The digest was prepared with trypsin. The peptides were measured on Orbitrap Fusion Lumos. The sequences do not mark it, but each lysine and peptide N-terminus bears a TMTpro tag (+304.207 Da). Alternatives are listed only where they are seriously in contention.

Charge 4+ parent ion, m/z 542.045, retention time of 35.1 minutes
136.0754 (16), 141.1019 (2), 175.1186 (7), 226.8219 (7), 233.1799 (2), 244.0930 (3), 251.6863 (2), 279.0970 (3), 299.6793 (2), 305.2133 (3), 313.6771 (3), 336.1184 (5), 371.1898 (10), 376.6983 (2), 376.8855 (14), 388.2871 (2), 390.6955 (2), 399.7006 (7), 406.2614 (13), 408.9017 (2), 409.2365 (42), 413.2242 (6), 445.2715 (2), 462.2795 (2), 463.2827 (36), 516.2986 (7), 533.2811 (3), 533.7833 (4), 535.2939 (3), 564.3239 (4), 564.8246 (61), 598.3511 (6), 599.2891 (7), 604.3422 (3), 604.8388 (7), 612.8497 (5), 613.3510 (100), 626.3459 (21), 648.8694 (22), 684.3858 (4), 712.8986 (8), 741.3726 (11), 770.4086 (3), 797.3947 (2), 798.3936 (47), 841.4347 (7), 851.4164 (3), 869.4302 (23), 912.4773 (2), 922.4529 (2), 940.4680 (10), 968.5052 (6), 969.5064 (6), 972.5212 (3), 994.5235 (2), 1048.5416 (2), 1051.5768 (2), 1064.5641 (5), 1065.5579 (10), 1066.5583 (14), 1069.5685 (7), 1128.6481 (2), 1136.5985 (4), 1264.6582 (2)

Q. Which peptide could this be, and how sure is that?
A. TGYDGAAPPKGETHR, confident

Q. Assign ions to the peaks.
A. 136.0754 (imm Y), 175.1186 (y1), 244.0930 (int DGA), 279.0970 (int YD), 305.2133 (whole tag), 336.1184 (int GYD), 376.8855 (y7^3+), 406.2614 (b1), 409.2365 (y8^3+), 413.2242 (y3), 445.2715 (b2-18), 463.2827 (b2), 516.2986 (y6^2+), 564.8246 (y7^2+), 598.3511 (a3), 599.2891 (y5), 604.3422 (y8-18^2+), 604.8388 (y8-17^2+), 613.3510 (y8^2+), 626.3459 (b3), 648.8694 (y9^2+), 684.3858 (y10^2+), 712.8986 (y11^2+), 741.3726 (b4), 770.4086 (y12^2+), 798.3936 (b5), 841.4347 (a6), 851.4164 (b6-18), 869.4302 (b6), 912.4773 (a7), 922.4529 (b7-18), 940.4680 (b7), 1128.6481 (y7)

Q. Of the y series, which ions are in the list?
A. y1, y3, y5, y6, y7, y8, y9, y10, y11 and y12.

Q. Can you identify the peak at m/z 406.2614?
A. m/z 406.2614 = b1; the first residue (T), charge 1+.

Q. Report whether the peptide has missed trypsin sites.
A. Yes, 1; the enzyme did not cut after K10.

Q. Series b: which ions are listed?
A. b1, b2, b3, b4, b5, b6 and b7.